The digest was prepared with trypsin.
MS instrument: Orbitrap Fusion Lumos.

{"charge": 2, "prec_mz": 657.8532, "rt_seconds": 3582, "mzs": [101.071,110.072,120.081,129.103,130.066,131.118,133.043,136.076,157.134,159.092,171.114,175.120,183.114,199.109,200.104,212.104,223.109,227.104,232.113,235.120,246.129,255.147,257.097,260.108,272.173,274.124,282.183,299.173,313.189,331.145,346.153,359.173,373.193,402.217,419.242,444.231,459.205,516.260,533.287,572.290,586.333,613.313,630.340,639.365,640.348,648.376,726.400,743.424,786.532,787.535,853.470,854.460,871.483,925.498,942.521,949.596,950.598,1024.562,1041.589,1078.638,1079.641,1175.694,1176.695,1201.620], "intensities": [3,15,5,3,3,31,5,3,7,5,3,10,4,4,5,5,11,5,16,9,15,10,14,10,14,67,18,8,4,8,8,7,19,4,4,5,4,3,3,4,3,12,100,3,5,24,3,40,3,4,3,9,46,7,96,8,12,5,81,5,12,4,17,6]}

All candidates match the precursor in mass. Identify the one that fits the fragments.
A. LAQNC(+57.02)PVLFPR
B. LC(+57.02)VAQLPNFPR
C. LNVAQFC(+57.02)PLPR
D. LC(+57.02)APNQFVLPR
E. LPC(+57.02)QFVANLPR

It's B: LC(+57.02)VAQLPNFPR.

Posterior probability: 99%
Interpreted peaks: 101.071 (immonium Q), 120.081 (immonium F), 133.043 (immonium C(cam)), 171.114 (internal VA), 175.120 (y1), 200.104 (internal AQ), 212.104 (internal PN), 232.113 (internal C(+57.02)V-CO), 246.129 (a2), 255.147 (y2-NH3), 260.108 (internal C(+57.02)V), 272.173 (y2), 274.124 (b2), 299.173 (internal VAQ), 313.189 (internal AQL), 331.145 (internal C(+57.02)VA), 359.173 (internal PNF), 373.193 (b3), 402.217 (y3-NH3), 419.242 (y3), 444.231 (b4), 459.205 (internal C(+57.02)VAQ), 516.260 (y4-NH3), 533.287 (y4), 572.290 (b5), 613.313 (y5-NH3), 630.340 (y5), 726.400 (y6-NH3), 743.424 (y6), 854.460 (y7-NH3), 871.483 (y7), 925.498 (y8-NH3), 942.521 (y8), 1024.562 (y9-NH3), 1041.589 (y9), 1201.620 (y10)